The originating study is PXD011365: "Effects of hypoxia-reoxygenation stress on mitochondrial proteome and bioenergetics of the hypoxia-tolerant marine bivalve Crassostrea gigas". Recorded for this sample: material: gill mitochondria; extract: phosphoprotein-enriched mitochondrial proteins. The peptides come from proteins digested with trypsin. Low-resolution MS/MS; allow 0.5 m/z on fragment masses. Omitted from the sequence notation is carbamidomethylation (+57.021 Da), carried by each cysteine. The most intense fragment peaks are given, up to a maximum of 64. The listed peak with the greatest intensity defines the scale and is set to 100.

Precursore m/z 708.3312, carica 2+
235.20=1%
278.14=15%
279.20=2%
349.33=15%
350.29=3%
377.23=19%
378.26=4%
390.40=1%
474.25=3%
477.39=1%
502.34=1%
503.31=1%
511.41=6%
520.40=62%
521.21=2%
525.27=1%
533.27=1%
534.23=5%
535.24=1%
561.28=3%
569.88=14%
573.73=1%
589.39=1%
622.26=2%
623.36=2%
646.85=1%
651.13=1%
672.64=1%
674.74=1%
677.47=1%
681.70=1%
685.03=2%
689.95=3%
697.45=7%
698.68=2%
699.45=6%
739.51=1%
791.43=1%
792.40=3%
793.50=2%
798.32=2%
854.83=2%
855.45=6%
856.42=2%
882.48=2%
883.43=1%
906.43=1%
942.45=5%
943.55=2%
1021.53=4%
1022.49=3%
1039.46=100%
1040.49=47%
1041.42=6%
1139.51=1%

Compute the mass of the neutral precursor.
That works out to 1414.648 Da: (m/z − 1.00728) × 2.

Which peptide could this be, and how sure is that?
- GGYVPSGTYGSNTR (0.99)

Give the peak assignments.
b3 = 278.14 | a4 = 349.33 | b4 = 377.23 | b4 isotope = 378.26 | b5 = 474.25 | y10-H2O^2 = 511.41 | y10^2 = 520.40 | y5 = 534.23 | y5 isotope = 535.24 | b6 = 561.28 | y11^2 = 569.88 | y6 = 697.45 | p-H2O^2 = 699.45 | y8 = 855.45 | y8 isotope = 856.42 | y9 = 942.45 | y9 isotope = 943.55 | y10-H2O = 1021.53 | y10 = 1039.46 | y10 isotope = 1040.49

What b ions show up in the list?
b3, b4, b5 and b6.

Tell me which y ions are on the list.
y5, y6, y8, y9, y10 and y11.